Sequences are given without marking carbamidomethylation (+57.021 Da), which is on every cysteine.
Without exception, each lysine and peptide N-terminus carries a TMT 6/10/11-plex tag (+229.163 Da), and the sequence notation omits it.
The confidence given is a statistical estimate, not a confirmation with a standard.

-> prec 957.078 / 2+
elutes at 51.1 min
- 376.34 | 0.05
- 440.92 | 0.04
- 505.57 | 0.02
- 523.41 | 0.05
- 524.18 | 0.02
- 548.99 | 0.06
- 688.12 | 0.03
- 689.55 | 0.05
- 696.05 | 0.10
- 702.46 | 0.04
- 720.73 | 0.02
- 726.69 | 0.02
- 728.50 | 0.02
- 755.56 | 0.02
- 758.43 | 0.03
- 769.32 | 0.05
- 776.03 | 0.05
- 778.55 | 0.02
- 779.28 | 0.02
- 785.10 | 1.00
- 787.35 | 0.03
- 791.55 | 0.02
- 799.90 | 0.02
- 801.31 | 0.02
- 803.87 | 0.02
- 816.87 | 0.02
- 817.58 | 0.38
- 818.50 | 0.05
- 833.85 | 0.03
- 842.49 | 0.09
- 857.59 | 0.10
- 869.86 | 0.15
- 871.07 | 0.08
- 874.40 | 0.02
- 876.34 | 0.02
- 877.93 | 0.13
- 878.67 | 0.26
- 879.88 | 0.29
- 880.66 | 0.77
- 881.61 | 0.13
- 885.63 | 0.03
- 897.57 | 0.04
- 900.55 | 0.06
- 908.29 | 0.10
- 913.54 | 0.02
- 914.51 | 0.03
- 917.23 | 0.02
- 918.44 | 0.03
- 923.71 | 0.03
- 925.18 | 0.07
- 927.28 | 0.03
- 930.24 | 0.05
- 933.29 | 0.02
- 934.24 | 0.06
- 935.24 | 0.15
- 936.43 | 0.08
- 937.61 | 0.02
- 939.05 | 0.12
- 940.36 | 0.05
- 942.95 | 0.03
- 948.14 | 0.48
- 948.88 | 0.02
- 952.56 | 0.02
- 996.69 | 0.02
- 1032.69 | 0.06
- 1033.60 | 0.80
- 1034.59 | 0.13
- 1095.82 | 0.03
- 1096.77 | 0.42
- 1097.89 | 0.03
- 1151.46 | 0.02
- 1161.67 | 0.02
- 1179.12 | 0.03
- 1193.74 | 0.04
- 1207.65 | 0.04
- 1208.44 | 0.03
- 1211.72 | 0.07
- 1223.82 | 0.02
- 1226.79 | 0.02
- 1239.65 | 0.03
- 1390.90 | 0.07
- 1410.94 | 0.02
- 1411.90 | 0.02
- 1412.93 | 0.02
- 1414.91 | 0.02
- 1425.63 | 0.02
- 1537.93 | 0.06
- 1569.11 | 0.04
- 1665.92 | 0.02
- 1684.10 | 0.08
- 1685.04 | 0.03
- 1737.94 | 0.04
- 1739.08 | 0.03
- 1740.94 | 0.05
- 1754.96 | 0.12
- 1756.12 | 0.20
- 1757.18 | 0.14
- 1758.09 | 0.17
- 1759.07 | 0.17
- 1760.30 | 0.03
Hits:
* DKDTDKFK (prob. 99%)
Mods: only the fixed ones
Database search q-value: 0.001
Source protein: Eukaryotic translation initiation factor 4H (EIF4H, Q15056)
Observed mass: 1912.141 Da
Matched peaks: {"376.34": "y1", "523.41": "y2", "548.99": "y5(2+)", "696.05": "b6(2+)", "702.46": "b2", "785.10": "y7(2+)", "817.58": "b3", "818.50": "b3+i", "880.66": "y3", "881.61": "y3+i", "900.55": "b4-H2O", "948.14": "p-H2O(2+)", "1033.60": "b5", "1034.59": "b5+i", "1096.77": "y5", "1097.89": "y5+i", "1193.74": "y6-H2O", "1211.72": "y6", "1390.90": "b6", "1537.93": "b7", "1569.11": "y7"}

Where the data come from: Sampled organism(s): Homo sapiens. Proteins were digested with trypsin. Note that the data were acquired on Orbitrap Fusion Lumos with CID fragmentation. MS2 resolution: low (0.5 m/z tolerance).